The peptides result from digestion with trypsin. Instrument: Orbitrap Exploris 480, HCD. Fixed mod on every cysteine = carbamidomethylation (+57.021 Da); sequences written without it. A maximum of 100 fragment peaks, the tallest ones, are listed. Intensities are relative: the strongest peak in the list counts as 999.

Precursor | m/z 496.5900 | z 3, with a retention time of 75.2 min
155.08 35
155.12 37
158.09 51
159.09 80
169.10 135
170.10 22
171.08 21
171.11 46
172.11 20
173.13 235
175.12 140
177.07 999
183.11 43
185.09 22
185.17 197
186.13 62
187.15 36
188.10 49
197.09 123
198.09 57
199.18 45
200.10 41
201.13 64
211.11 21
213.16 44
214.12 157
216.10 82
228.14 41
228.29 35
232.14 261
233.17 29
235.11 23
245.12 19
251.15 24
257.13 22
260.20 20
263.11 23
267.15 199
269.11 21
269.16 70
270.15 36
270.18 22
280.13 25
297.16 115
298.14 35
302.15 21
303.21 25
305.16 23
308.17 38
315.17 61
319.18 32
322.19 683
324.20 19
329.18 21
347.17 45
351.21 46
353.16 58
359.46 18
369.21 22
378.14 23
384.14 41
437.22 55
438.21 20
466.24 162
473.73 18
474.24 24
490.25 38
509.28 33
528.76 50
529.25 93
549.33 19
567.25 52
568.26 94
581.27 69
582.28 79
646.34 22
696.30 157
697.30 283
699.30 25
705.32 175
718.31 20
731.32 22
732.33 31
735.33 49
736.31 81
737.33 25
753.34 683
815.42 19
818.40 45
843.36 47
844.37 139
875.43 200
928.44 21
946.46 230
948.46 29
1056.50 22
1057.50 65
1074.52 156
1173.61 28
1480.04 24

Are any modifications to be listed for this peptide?
No.

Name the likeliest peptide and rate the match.
VNTVQAGLHMDFR, 0.99

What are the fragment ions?
y2 (322.19) | y8 (946.46) | y7 (875.43) | y5 (705.32) | b2 (214.12) | y9 (1074.52) | y1 (175.12) | b2-NH3 (197.09) | b3-H2O (297.16) | y4 (568.26) | y9-NH3^2 (529.25) | y9-NH3 (1057.50) | a2 (186.13) | b3 (315.17) | y5^2 (353.16) | y3 (437.22) | y1-NH3 (158.09) | y9-H2O^2 (528.76) | y6 (818.40) | int HMD (384.14) | int GLH (308.17) | b3-NH3 (298.14) | y2-NH3 (305.16) | y9-H2O (1056.50) | int QAG (257.13) | int TVQ (329.18) | y8-H2O (928.44) | y7^2 (438.21) | y8^2 (473.73)

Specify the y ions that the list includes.
y1, y2, y3, y4, y5, y6, y7, y8 and y9.

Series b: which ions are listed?
b2 and b3.